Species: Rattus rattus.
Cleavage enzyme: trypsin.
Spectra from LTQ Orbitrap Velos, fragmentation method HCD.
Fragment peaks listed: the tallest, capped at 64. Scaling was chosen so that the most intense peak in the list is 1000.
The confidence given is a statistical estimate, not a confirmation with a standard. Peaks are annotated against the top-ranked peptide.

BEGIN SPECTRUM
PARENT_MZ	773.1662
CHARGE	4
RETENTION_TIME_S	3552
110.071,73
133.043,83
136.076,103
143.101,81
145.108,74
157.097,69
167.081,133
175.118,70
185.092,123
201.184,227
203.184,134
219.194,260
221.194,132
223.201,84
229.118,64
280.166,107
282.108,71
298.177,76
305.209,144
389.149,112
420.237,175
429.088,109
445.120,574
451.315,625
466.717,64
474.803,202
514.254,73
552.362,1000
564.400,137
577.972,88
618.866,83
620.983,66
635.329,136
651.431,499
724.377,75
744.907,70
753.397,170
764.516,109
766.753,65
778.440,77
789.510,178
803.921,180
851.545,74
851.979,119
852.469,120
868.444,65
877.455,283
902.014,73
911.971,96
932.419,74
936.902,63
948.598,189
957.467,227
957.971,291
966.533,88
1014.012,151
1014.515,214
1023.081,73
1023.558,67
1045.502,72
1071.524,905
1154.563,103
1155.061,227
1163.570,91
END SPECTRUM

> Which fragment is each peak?
552.36: y2
1071.52: b15²⁺
451.32: y1
651.43: y3
957.97: b13²⁺ isotope
877.46: b12²⁺
1155.06: b17-NH3²⁺
957.47: b13²⁺
1014.52: b14²⁺ isotope
474.80: y6²⁺
948.60: y6
803.92: b11²⁺
420.24: b1
753.40: b10²⁺
1014.01: b14²⁺
305.21: cleaved tag
635.33: b3
167.08: int PS-H2O
185.09: int PS
389.15: int C[Carbamidomethyl]LD
764.52: y4
280.17: int PSL-H2O
1154.56: b17-H2O²⁺
1163.57: b17²⁺
133.04: imm. C(cam)
298.18: int PSL
851.55: y5
157.10: int PS-CO
868.44: b12-H2O²⁺
229.12: int VE

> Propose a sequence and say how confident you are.
1. [iTRAQ8plex]-DNTPLVERFETFC[Carbamidomethyl]LDPSLVTK[iTRAQ8plex]: 99%